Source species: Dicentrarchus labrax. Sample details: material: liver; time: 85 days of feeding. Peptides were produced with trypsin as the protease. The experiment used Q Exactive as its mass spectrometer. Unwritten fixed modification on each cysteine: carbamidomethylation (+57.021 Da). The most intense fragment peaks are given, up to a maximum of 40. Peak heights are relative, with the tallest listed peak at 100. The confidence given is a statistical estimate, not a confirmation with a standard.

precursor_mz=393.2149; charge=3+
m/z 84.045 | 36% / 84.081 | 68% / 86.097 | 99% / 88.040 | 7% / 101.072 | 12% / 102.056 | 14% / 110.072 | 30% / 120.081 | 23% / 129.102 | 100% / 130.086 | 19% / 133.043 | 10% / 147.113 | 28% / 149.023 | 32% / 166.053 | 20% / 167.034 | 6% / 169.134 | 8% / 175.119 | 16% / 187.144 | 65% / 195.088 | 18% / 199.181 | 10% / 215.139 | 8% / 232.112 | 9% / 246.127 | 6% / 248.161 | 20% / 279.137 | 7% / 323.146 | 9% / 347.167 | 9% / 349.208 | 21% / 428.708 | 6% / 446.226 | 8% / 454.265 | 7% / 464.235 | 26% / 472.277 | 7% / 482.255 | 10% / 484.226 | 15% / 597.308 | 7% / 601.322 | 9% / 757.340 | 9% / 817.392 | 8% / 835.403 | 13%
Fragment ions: 147.113 -> y1 +K | 248.161 -> y2 +T | 349.208 -> y3 +T | 464.235 -> y4 +D | 835.403 -> y7 +EEL | 279.137 -> y7(3+) | 482.255 -> y8(2+) +K | 215.139 -> b2 +TL | 472.277 -> b4 +KE | 601.322 -> b5 +E | 129.102 -> y1-H2O | 130.086 -> y1-NH3 | 446.226 -> y4-H2O | 817.392 -> y7-H2O | 454.265 -> b4-H2O | 187.144 -> a2 | 84.045 -> immonium E-H2O | 84.081 -> immonium K-NH3 | 86.097 -> immonium L/I | 88.040 -> immonium D | 102.056 -> immonium E
Candidate: TLKEELDTTK (prob. 0.99)
Formula: C50H88N12O20
Monoisotopic mass: 1176.6238 Da
Intensity explained: 69%
Bond coverage: 8 of 9
Protein match: Endoplasmic reticulum transmembrane protein (bcap31, A0A8P4G088)
Precursor neutral mass: 1176.623 Da
Order not shown by the fragments: T1-L2